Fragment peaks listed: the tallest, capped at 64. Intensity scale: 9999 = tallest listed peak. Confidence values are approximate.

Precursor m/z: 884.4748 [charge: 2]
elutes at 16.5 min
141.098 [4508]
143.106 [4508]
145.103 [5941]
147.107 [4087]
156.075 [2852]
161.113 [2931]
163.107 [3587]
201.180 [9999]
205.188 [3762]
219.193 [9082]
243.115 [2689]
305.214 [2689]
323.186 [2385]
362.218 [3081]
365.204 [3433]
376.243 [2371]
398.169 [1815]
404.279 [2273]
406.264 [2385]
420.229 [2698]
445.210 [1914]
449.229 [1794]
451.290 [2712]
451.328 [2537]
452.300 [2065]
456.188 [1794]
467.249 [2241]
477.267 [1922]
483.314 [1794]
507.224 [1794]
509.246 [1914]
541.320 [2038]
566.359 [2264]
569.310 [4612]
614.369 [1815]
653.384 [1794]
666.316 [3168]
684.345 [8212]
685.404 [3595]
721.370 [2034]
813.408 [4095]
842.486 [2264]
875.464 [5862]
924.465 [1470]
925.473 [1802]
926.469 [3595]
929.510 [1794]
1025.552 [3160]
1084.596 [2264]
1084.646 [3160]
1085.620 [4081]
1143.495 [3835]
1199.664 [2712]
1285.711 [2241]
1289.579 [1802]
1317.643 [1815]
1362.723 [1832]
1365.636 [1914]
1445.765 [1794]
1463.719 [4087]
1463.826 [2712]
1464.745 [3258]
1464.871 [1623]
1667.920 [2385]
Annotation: y1 +K[+304.2054] = 451.328, y4 +VEY = 842.486, y6 +EL = 1084.646, y7 +N[+0.9840] = 1199.664, y8 +Y = 1362.723, b1 +[+304.2054]-T = 406.264, b3 +YN[+0.9840] = 684.345, b4 +E = 813.408, b5 +L = 926.469, b6 +V = 1025.552, b8 +EY = 1317.643, a2 = 541.320, precursor-H2O^2 = 875.464, intact tag = 305.214
Call: [+304.2054]-TYN[+0.9840]ELVEYK[+304.2054] (very strong)
Modified residues: an iTRAQ 8-plex tag on the N-terminus, deamidation on N3 and an iTRAQ 8-plex tag on K9
Molecular formula: C67[13C]14H126N16[15N]2O25
Calculated monoisotopic mass: 1766.9552 Da
Bonds covered: 7 of 8
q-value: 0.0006
Measured neutral mass: 1766.935 Da

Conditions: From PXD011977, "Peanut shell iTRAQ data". Derived from Arachis hypogaea. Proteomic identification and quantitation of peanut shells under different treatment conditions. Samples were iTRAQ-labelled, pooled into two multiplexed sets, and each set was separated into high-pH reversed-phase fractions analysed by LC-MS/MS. Recorded for this sample: run type: fraction series; material: shell; extract: high-pH reversed-phase peptide fraction; itraq channels: mixed treatment conditions. The digestion used trypsin. Instrument for these spectra: TripleTOF 5600.